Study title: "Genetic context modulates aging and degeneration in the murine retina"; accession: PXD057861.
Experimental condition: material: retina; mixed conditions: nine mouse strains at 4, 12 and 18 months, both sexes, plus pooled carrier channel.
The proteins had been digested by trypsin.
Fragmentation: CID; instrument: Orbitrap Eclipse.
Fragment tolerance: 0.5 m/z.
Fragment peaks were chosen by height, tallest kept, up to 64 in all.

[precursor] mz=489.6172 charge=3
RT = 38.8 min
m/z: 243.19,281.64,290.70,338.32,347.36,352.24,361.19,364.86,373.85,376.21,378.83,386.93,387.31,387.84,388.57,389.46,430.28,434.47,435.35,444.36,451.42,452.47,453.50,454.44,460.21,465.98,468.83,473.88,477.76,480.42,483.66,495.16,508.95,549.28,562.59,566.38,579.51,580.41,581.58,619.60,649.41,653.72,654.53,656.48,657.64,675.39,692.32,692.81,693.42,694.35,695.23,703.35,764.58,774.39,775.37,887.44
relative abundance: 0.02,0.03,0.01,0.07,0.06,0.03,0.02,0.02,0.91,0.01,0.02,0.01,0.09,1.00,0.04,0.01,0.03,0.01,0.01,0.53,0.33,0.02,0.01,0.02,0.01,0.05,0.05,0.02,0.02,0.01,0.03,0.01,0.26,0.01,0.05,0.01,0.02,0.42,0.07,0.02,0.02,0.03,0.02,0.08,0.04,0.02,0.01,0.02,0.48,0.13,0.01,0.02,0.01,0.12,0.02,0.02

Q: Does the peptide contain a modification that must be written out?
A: Yes. On the peptide: a TMTpro tag on the N-terminus and a TMTpro tag on K7.

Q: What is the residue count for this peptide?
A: Residues: 7.

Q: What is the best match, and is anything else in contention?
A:
1. [TMTpro]-EEPLNEK[TMTpro] (fairly confident)

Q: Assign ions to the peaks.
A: 387.31 = b4 2+, 444.36 = b5 2+, 451.42 = y1, 452.47 = y1 isotope, 508.95 = b6 2+, 580.41 = y2, 581.58 = y2 isotope, 887.44 = b5

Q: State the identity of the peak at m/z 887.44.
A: m/z 887.44 is identified as b5, representing the first 5 residues (EEPLN), charge 1+.